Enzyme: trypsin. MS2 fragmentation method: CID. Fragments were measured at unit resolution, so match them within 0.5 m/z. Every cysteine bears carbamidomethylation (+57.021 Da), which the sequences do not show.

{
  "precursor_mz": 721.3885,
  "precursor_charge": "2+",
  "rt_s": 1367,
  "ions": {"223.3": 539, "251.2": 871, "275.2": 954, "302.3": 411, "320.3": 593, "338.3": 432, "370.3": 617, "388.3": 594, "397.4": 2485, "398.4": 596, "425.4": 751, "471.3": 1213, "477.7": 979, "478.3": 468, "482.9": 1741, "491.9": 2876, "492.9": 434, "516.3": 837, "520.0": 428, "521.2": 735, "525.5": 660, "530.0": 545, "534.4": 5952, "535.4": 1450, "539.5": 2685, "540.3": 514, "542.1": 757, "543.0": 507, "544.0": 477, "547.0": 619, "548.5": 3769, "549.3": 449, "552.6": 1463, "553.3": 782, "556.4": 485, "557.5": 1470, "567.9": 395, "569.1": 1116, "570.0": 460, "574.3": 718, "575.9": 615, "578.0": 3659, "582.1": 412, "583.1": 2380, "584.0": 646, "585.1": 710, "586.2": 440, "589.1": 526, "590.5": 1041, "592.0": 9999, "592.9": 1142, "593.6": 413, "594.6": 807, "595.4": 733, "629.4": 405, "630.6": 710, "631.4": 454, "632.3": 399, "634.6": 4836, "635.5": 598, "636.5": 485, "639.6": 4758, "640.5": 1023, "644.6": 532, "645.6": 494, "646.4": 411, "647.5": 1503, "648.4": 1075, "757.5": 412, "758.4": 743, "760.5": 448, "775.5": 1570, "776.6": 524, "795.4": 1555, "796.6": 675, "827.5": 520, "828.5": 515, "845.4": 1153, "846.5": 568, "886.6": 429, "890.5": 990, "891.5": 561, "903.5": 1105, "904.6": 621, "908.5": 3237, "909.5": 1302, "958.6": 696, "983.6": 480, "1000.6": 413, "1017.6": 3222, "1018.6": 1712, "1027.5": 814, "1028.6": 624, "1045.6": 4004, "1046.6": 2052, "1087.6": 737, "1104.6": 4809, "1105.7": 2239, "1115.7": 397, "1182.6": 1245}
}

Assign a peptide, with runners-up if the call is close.
  VTHSNQQIHHIK 0.99

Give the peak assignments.
| m/z | ion |
|---|---|
| 320.3 | b3-18 |
| 338.3 | b3 |
| 388.3 | y6^2 |
| 397.4 | y3 |
| 398.4 | y3 isotope |
| 425.4 | b4 |
| 521.2 | b5-18 |
| 534.4 | y4 |
| 535.4 | y4 isotope |
| 592.0 | b10^2 |
| 629.4 | y5-18 |
| 647.5 | y5 |
| 757.5 | y6-18 |
| 775.5 | y6 |
| 776.6 | y6 isotope |
| 795.4 | b7 |
| 796.6 | b7 isotope |
| 886.6 | y7-17 |
| 890.5 | b8-18 |
| 903.5 | y7 |
| 904.6 | y7 isotope |
| 908.5 | b8 |
| 909.5 | b8 isotope |
| 1000.6 | y8-17 |
| 1017.6 | y8 |
| 1018.6 | y8 isotope |
| 1027.5 | b9-18 |
| 1045.6 | b9 |
| 1046.6 | b9 isotope |
| 1087.6 | y9-17 |
| 1104.6 | y9 |
| 1105.7 | y9 isotope |
| 1182.6 | b10 |